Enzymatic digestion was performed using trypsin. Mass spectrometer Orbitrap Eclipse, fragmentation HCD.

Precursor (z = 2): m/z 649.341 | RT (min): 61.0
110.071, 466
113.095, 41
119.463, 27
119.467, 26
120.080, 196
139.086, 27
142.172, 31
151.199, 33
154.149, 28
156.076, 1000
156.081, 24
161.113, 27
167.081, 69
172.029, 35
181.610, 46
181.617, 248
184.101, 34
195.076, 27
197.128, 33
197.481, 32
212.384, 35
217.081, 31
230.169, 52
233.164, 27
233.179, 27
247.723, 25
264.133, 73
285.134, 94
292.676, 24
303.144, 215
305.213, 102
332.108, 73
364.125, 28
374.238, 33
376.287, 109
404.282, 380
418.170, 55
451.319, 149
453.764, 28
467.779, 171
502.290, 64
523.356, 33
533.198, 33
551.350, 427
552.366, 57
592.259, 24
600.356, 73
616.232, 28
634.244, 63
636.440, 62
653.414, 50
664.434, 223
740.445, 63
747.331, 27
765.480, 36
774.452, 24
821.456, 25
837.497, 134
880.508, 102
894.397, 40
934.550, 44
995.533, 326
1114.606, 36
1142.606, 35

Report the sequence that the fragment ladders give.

Precursor m/z 649.341, charge 2+, neutral mass 1296.667 Da.

y ladder (C-terminus first), start = water + proton (19.018):
y1 156.076: +137.058 = H
y2 303.144: +147.068 = F
y3 418.170: +115.026 = D
y4 533.198: +115.028 = D
y5 634.244: +101.046 = T
y6 747.331: +113.087 = L/I
y7 894.397: +147.066 = F
Subtracting the last y ion from MH+: 403.28 = V with the terminal +304.21

b ladder (N-terminus first), start = proton (1.007):
b1 404.282: +403.275 = V with the terminal +304.21
b2 551.350: +147.068 = F
b3 664.434: +113.084 = L/I
b4 765.480: +101.046 = T
b5 880.508: +115.028 = D
b6 995.533: +115.025 = D
b7 1142.606: +147.073 = F
Subtracting water and the last b ion from MH+: 137.06 = H

The spectrum is assigned to (tmtpro)-VFITDDFH, calculated mass 1296.667 Da. The ladders do not distinguish L from I.

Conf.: very high
Marked peaks:
| m/z | ion |
|---|---|
| 110.07 | Imm-H |
| 120.08 | Imm-F |
| 156.08 | y1 |
| 217.08 | internal-TD |
| 285.13 | y2-18 |
| 303.14 | y2 |
| 305.21 | whole tag |
| 332.11 | internal-TDD |
| 376.29 | a1 |
| 404.28 | b1 |
| 418.17 | y3 |
| 523.36 | a2 |
| 533.20 | y4 |
| 551.35 | b2 |
| 616.23 | y5-18 |
| 634.24 | y5 |
| 636.44 | a3 |
| 664.43 | b3 |
| 747.33 | y6 |
| 765.48 | b4 |
| 880.51 | b5 |
| 894.40 | y7 |
| 995.53 | b6 |
| 1114.61 | a7 |
| 1142.61 | b7 |